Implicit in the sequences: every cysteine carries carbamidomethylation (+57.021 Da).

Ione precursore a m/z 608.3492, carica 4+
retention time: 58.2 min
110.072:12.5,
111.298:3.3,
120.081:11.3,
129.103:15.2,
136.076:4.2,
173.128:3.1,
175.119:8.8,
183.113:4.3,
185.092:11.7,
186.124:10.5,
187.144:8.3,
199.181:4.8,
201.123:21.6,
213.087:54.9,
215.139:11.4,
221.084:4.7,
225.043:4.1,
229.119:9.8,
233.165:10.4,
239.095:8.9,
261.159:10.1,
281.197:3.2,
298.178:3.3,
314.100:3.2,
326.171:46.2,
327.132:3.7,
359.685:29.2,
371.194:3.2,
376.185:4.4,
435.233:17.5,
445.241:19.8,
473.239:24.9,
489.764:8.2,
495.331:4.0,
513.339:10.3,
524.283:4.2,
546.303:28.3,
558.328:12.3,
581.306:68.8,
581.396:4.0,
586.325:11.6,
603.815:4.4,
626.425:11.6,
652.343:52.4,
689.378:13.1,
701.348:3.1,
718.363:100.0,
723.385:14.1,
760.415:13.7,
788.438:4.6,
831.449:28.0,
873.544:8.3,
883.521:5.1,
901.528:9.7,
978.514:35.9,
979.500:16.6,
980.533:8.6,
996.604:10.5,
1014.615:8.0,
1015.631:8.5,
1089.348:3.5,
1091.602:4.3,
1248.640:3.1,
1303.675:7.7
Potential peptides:
#1 GKLTIITSSLIPDIFIHGFTTR	very high
Modified residues: none
Chemical formula: C113H184N28O31
Calculated monoisotopic mass: 2429.3682 Da
Cleavages seen: 14 of 21
Residues the ladder does not order: G1-K2, L3-I5, T7-S9, F19-T21
Fragment ions:
110.072:12.5 [immonium H],
111.298:3.3 [?],
120.081:11.3 [immonium F],
129.103:15.2 [?],
136.076:4.2 [?],
173.128:3.1 [int SL-CO],
175.119:8.8 [y1],
183.113:4.3 [int SL-H2O],
185.092:11.7 [int PD-CO],
186.124:10.5 [b2],
187.144:8.3 [int LT-CO],
199.181:4.8 [?],
201.123:21.6 [int SL],
213.087:54.9 [int PD],
215.139:11.4 [int LT],
221.084:4.7 [?],
225.043:4.1 [?],
229.119:9.8 [int DI],
233.165:10.4 [int IF-CO],
239.095:8.9 [?],
261.159:10.1 [int IF],
281.197:3.2 [b3-H2O],
298.178:3.3 [?],
314.100:3.2 [?],
326.171:46.2 [int IPD],
327.132:3.7 [?],
359.685:29.2 [y6^2+],
371.194:3.2 [?],
376.185:4.4 [int DIF],
435.233:17.5 [y11^3+],
445.241:19.8 [?],
473.239:24.9 [int PDIF],
489.764:8.2 [y8^2+],
495.331:4.0 [b5-H2O],
513.339:10.3 [b5],
524.283:4.2 [y4],
546.303:28.3 [y9^2+],
558.328:12.3 [?],
581.306:68.8 [y5],
581.396:4.0 [?],
586.325:11.6 [int PDIFI],
603.815:4.4 [y10^2+],
626.425:11.6 [b6],
652.343:52.4 [y11^2+],
689.378:13.1 [?],
701.348:3.1 [y6-NH3],
718.363:100.0 [y6],
723.385:14.1 [int PDIFIH],
760.415:13.7 [?],
788.438:4.6 [?],
831.449:28.0 [y7],
873.544:8.3 [a9],
883.521:5.1 [b9-H2O],
901.528:9.7 [b9],
978.514:35.9 [y8],
979.500:16.6 [?],
980.533:8.6 [?],
996.604:10.5 [b10-H2O],
1014.615:8.0 [b10],
1015.631:8.5 [?],
1089.348:3.5 [?],
1091.602:4.3 [y9],
1248.640:3.1 [?],
1303.675:7.7 [y11]

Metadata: The sample under study is from Homo sapiens. Cleavage enzyme: trypsin. The technique used to fragment the peptides was HCD.